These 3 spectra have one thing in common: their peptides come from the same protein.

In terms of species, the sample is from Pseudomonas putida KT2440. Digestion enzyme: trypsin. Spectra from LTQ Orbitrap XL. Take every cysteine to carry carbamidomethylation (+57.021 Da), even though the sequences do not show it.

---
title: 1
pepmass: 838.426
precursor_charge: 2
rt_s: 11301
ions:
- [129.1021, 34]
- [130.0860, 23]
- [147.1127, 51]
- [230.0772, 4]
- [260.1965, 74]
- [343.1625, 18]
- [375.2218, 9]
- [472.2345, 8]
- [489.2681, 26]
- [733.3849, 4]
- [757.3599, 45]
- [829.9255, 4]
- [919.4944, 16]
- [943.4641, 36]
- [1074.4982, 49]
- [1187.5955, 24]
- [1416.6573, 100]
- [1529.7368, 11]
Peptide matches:
1. ARDLWDSVMINDLK, near certain, 99%
Annotated peaks: 147.1127 (y1), 260.1965 (y2), 375.2218 (y3), 489.2681 (y4), 733.3849 (y6), 919.4944 (y8), 757.3599 (b6), 943.4641 (b8), 472.2345 (b8^2), 1074.4982 (b9), 1187.5955 (b10), 1416.6573 (b12), 1529.7368 (b13), 129.1021 (y1-H2O), 130.0860 (y1-NH3), 829.9255 (p-NH3^2), 230.0772 (internal ND), 343.1625 (internal IND)

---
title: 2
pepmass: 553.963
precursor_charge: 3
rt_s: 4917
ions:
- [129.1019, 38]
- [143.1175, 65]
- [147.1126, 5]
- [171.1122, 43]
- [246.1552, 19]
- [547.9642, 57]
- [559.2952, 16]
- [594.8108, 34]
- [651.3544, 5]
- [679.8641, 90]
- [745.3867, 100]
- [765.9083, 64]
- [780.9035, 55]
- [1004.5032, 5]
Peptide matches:
1. VAMGLALEEKDKEAR, near certain, 99%
Annotated peaks: 246.1552 (y2), 1004.5032 (y8), 559.2952 (y9^2), 594.8108 (y10^2), 651.3544 (y11^2), 679.8641 (y12^2), 745.3867 (y13^2), 780.9035 (y14^2), 171.1122 (b2), 143.1175 (a2)

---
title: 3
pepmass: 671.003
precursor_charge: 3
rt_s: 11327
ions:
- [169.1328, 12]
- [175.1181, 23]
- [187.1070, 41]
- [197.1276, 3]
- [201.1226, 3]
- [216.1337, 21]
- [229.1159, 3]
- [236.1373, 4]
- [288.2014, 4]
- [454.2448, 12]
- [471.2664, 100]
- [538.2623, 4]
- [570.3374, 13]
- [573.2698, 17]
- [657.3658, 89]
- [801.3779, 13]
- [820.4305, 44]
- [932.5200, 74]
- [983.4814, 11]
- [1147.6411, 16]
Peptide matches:
1. MLDNVIDINYYSVPQAR, near certain, 99%
Annotated peaks: 175.1181 (y1), 471.2664 (y4), 236.1373 (y4^2), 570.3374 (y5), 657.3658 (y6), 820.4305 (y7), 983.4814 (y8), 573.2698 (b5), 801.3779 (b7), 454.2448 (y4-NH3), 169.1328 (internal VP-CO), 187.1070 (internal SV), 197.1276 (internal VP), 201.1226 (internal LD-CO), 229.1159 (internal LD)

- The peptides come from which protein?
  Ribonucleoside-diphosphate reductase (nrdA, Q88NM8).

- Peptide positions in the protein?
  VAMGLALEEKDKEAR (326-340), MLDNVIDINYYSVPQAR (633-649), ARDLWDSVMINDLK (815-828).

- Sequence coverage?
  That is 46 of 959 residues, so 5%.